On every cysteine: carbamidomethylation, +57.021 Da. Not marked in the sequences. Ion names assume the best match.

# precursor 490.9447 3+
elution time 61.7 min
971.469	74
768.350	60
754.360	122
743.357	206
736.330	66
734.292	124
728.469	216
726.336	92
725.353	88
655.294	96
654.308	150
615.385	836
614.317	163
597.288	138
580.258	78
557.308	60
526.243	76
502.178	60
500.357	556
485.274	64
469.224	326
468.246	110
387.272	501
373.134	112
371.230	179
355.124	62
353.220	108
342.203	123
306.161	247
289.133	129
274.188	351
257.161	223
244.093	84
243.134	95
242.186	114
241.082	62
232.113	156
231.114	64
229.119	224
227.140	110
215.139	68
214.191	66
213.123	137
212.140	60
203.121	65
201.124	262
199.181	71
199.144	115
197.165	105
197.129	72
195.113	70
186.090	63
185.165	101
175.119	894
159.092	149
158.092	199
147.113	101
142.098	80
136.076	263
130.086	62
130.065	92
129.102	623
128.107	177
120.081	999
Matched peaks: 175.119: y1 | 615.385: y5 | 500.357: y4 | 387.272: y3 | 274.188: y2 | 201.124: int. ID-CO | 229.119: int. ID | 257.161: y2-NH3 | 728.469: y6 | 743.357: b6 | 158.092: y1-NH3 | 371.230: b3 | 614.317: b5 | 597.288: b5-NH3 | 342.203: int. IDL | 242.186: b2 | 373.134: int. ENE | 468.246: b4-NH3 | 353.220: b3-H2O | 243.134: int. LE | 726.336: b6-NH3 | 725.353: b6-H2O | 244.093: int. EN | 971.469: b8 | 215.139: int. LE-CO | 214.191: a2 | 485.274: b4 | 355.124: int. ENE-H2O | 502.178: int. ENEE
Likeliest peptide: KLENEEIDLIVR
Confidence: near certain
PTMs: none
Precursor mass error: +2.2 ppm
Protein's organism: Treponema denticola

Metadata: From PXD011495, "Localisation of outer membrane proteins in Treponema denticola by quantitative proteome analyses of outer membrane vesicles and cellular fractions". This sample is of Treponema denticola ATCC 35405 origin. Sample details: strain: ATCC 35405. Protein cleavage by trypsin. Instrument used: Q Exactive. Fragmentation used: HCD.